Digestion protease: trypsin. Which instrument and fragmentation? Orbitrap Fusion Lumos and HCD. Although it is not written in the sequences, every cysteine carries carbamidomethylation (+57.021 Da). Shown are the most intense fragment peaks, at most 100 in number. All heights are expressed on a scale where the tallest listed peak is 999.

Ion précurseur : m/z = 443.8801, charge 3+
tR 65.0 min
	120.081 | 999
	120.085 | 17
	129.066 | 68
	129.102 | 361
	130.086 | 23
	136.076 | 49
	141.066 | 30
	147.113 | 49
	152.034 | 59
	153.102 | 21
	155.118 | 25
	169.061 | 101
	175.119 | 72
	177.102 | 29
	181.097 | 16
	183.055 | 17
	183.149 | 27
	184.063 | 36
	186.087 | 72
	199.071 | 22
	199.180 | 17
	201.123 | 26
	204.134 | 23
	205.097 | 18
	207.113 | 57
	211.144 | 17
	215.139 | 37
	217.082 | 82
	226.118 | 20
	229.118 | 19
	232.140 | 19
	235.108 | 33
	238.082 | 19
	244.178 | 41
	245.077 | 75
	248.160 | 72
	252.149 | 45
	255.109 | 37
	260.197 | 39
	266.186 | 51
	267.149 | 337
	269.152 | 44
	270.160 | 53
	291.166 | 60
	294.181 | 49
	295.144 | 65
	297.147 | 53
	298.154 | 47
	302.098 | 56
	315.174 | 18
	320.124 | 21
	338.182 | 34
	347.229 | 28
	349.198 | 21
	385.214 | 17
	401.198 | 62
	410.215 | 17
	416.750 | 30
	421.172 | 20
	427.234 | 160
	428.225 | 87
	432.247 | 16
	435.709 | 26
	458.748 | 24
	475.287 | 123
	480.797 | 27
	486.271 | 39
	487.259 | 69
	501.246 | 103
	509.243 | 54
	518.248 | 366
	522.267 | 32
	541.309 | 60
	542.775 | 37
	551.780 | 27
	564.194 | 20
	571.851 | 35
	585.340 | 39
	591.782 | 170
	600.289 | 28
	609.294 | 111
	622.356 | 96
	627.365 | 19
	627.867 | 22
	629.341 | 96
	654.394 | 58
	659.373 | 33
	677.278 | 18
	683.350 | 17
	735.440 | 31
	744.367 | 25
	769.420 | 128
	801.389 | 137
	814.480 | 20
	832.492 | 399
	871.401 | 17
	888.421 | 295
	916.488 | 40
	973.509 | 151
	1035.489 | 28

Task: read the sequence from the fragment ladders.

The neutral mass of the precursor (m/z 443.8801, 3+) is 1328.618 Da.

The y-ion series, read from the C-terminus, with a start of 19.018 (water plus a proton):
y1 175.119: +156.101 = R
y2 338.182: +163.063 = Y
y3 501.246: +163.064 = Y
y4 629.341: +128.095 = K
y5 744.367: +115.026 = D
y6 801.389: +57.022 = G
y7 888.421: +87.032 = S
y8 1035.489: +147.068 = F
From the last y ion up to MH+: 294.14 = perhaps F + F

From these steps alone: <gap 294.14>FSGDKYYR.

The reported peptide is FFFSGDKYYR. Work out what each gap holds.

- FF: calculated 294.137, observed 294.14
Total: 1328.619 Da calculated, 1328.618 Da from the precursor.

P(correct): 99%
Labelled peaks: 120.081 imm(F) | 518.248 y8(2+) | 267.149 a2 | 888.421 y7 | 591.782 y9(2+) | 801.389 y6 | 501.246 y3 | 629.341 y4 | 175.119 y1 | 295.144 b2 | 401.198 y6(2+) | 207.113 FS-CO internal | 509.243 y8-H2O(2+) | 136.076 imm(Y) | 338.182 y2 | 235.108 FS internal | 1035.489 y8 | 435.709 y7-H2O(2+) | 744.367 y5 | 315.174 y4(2+) | 871.401 y7-NH3